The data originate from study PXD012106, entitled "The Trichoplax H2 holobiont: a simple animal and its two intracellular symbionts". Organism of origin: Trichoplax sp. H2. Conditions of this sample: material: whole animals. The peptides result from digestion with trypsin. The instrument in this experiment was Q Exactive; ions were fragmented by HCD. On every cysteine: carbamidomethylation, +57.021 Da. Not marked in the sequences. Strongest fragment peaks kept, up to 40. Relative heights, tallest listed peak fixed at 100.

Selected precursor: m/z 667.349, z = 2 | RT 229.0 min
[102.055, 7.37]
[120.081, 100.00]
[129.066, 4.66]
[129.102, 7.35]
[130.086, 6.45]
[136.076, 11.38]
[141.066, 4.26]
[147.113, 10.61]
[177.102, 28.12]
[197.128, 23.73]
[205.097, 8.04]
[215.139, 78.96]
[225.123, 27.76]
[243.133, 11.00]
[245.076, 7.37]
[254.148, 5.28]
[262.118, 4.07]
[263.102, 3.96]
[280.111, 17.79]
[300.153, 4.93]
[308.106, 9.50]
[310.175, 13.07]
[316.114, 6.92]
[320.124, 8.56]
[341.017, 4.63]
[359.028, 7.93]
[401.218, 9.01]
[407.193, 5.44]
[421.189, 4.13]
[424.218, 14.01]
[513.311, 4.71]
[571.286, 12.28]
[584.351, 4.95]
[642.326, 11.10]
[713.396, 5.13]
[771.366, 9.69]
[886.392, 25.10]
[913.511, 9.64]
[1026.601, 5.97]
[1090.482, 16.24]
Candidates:
#1 CFLSLEAPIQR, probability 99%
PTMs: only the fixed ones | Formula: C59H96N16O17S | Explained intensity: 30% | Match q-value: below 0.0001 | Measured neutral mass: 1332.683 Da
Ions assigned:
513.31  y4
584.35  y5
713.40  y6
913.51  y8
1026.60  y9
308.11  b2
421.19  b3
280.11  a2
102.06  immonium E
120.08  immonium F
Another precursor seems to contribute: ELGFDEAFNYK (2+, m/z 666.81): y1 147.11, b2 243.13, b3 300.15, y2 310.18, y3 424.22, y4 571.29, y5 642.33, y6 771.37, y7 886.39, y9 1090.48